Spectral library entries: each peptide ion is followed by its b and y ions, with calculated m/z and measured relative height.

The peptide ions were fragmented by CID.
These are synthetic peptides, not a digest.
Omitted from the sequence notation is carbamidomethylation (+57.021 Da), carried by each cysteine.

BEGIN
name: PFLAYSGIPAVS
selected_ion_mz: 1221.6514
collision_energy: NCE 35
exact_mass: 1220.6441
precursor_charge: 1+
358.2125(1)(b3) 373.2082(1)(y4) 429.2496(2)(b4)
592.3130(6)(b5) 679.3450(5)(b6) 736.3665(19)(b7)
793.4091(2)(y8) 849.4505(100)(b8) 946.5033(3)(b9)
1017.5404(9)(b10) 1116.6088(60)(b11)
END

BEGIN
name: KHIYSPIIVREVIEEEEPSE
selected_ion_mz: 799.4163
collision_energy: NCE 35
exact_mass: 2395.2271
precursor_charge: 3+
332.1452(15)(y3) 461.1878(2)(y4) 718.4246(6)(b12++)
719.2730(3)(y6) 726.3933(1)(b6) 774.9667(14)(b13++)
839.4774(9)(b7) 848.3156(4)(y7) 904.0093(7)(b15++)
961.3997(2)(y8) 968.5306(15)(b16++) 1033.0519(100)(b17++)
1125.0942(4)(b19++) 1134.5734(8)(y19++)
END

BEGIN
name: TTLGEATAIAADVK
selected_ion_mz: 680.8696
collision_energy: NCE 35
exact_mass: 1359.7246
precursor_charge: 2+
203.1026(3)(b2) 246.1812(13)(y2) 316.1867(2)(b3)
344.2054(2)(y7++) 361.2082(23)(y3) 373.2082(4)(b4)
430.2478(3)(y9++) 432.2453(36)(y4) 494.7691(2)(y10++)
502.2508(16)(b5) 503.2824(65)(y5) 523.2798(2)(y11++)
573.2878(19)(b6) 579.8219(83)(y12++) 616.3665(63)(y6)
630.3457(7)(y13++) 687.4036(36)(y7) 745.3727(19)(b8)
788.4512(84)(y8) 858.4567(24)(b9) 859.4883(100)(y9)
929.4938(17)(b10) 988.5309(28)(y10) 1000.5309(15)(b11)
1045.5524(86)(y11) 1115.5579(12)(b12) 1158.6365(37)(y12)
1214.6263(10)(b13)
END

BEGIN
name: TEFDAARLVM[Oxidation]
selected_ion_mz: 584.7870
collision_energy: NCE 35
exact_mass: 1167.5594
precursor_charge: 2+
166.0532(6)(y1) 231.0975(28)(b2) 265.1216(15)(y2)
378.2057(18)(y3) 396.1878(1)(b7++) 452.7298(8)(b8++)
469.7419(32)(y8++) 493.1929(12)(b4) 502.2640(15)(b9++)
534.3068(29)(y4) 564.2300(12)(b5) 605.3439(26)(y5)
635.2672(8)(b6) 676.3810(20)(y6) 791.4080(33)(y7)
904.4523(28)(b8) 938.4764(66)(y8) 1003.5208(100)(b9)
END

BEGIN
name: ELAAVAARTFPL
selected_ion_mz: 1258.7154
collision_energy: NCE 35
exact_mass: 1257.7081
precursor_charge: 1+
385.2082(1)(b4) 484.2766(5)(b5) 555.3137(7)(b6)
626.3508(3)(b7) 633.3719(5)(y5) 704.4090(7)(y6)
775.4461(5)(y7) 782.4519(34)(b8) 874.5145(7)(y8)
883.4996(15)(b9) 945.5516(10)(y9) 1016.5887(13)(y10)
1030.5680(37)(b10) 1127.6207(45)(b11) 1129.6729(100)(y11)
END

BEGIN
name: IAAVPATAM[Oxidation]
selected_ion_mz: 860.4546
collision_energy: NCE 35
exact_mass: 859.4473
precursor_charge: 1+
338.1380(6)(y3) 355.2340(3)(b4) 506.2279(100)(y5)
523.3239(8)(b6) 605.2963(20)(y6) 624.3715(13)(b7)
676.3334(12)(y7) 695.4086(38)(b8)
END

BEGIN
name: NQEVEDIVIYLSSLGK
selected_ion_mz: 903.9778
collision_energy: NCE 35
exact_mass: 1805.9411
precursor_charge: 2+
317.2183(6)(y3) 372.1514(14)(b3) 404.2504(16)(y4)
471.2198(20)(b4) 491.2824(27)(y5) 600.2624(4)(b5)
604.3665(45)(y6) 668.8716(29)(y12++) 715.2893(24)(b6)
718.4058(6)(y13++) 767.4298(100)(y7) 782.9271(6)(y14++)
828.3734(41)(b7) 846.9564(39)(y15++) 880.5139(59)(y8)
927.4418(24)(b8) 979.5823(75)(y9) 1040.5259(45)(b9)
1092.6664(16)(y10) 1203.5892(29)(b10) 1207.6932(29)(y11)
1316.6732(29)(b11) 1336.7358(73)(y12) 1403.7053(22)(b12)
1435.8043(22)(y13) 1490.7373(6)(b13) 1564.8469(51)(y14)
1603.8214(6)(b14) 1660.8429(10)(b15)
END